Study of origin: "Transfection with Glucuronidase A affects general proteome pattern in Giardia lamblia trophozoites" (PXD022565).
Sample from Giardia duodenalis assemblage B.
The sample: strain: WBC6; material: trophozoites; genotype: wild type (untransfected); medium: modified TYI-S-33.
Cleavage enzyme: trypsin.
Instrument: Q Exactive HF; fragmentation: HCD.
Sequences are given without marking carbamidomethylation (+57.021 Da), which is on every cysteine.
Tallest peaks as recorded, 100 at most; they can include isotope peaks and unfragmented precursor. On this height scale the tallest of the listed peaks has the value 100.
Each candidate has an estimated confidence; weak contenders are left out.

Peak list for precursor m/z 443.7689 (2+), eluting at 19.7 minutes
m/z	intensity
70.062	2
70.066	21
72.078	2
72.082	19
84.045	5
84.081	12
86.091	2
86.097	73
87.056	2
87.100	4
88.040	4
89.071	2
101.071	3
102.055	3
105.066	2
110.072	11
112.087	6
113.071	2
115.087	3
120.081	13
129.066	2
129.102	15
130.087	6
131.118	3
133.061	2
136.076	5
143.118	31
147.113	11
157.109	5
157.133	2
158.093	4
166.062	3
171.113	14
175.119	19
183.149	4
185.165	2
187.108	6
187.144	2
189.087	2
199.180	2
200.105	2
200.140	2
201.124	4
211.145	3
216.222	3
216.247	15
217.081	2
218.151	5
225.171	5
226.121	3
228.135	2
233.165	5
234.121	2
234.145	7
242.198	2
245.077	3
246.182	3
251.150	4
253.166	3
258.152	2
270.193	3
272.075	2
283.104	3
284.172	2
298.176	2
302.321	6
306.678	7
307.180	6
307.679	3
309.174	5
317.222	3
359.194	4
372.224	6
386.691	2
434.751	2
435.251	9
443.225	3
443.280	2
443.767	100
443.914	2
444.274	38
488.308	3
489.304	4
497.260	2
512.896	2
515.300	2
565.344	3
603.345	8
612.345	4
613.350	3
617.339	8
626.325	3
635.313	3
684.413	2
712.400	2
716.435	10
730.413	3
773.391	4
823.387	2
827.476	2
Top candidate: AVLNTAVAK
Conf.: probable
Monoisotopic mass: 885.5284 Da; Mass error: -5.8 ppm; Intensity explained: 34%; Cleavages seen: 6 of 8; Source protein: Uncharacterized protein (QR46_2225, A0A132NUN5); Residues: 32-40; Organism: Giardia duodenalis; Measured neutral mass: 885.523 Da; Order not shown by the fragments: A1-V2, T5-A6
Interpreted peaks:
72.082 imm(V)
84.081 imm(K-NH3)
86.097 imm(L/I)
87.056 imm(N)
87.100 imm(L/I) M+1
129.102 y1-H2O+
130.087 y1-NH3+
143.118 a2+
147.113 y1+
171.113 b2+
200.140 y2-H2O+
201.124 y2-NH3+
218.151 y2+
317.222 y3+
435.251 parent-NH3++
489.304 y5+
603.345 y6+
716.435 y7+